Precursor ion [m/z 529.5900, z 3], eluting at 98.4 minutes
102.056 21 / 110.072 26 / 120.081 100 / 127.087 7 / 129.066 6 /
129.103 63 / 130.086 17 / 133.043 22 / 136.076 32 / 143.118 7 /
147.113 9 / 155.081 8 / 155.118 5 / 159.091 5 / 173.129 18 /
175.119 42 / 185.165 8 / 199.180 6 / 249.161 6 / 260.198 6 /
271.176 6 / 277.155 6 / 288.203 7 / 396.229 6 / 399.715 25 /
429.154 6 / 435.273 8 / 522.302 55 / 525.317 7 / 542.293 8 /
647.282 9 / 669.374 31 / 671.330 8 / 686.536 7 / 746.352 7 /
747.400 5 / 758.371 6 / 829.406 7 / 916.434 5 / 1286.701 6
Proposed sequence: KGINEESC[Carbamidomethyl]FSFLR (prob. 0.90)
Modified residues: carbamidomethylation on C8
Elemental formula: C69H107N19O22S
Theoretical neutral mass: 1585.7559 Da
Error: -4.9 ppm
Explained intensity: 52%
Cleavages seen: 8 of 12
Source protein: Chromatin-remodeling ATPase INO80 (INO80, Q9ULG1)
Protein positions: 880-892
Taxon: Homo sapiens
Observed mass: 1585.748 Da
Residues whose order the peaks leave open: K1-E5
Fragment ions: {"E immonium": 102.056, "F immonium": 120.081, "C(cam) immonium": 133.043, "y1": 175.119, "y2-NH3": 271.176, "y2": 288.203, "b4-NH3": 396.229, "y3": 435.273, "y4": 522.302, "b5": 542.293, "y5": 669.374, "b6": 671.330, "b7": 758.371, "y6": 829.406, "y7": 916.434}

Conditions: Source organism: Homo sapiens. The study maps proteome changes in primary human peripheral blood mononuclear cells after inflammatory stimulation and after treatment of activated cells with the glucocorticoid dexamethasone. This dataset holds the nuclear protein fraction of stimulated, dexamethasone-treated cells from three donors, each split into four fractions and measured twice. Experimental condition: material: peripheral blood mononuclear cells; treatment: inflammatory stimulation plus dexamethasone; extract: nuclear proteins; method: Q Exactive LC-MS/MS. Digestion of the proteins employed trypsin. Fragmentation technique: HCD.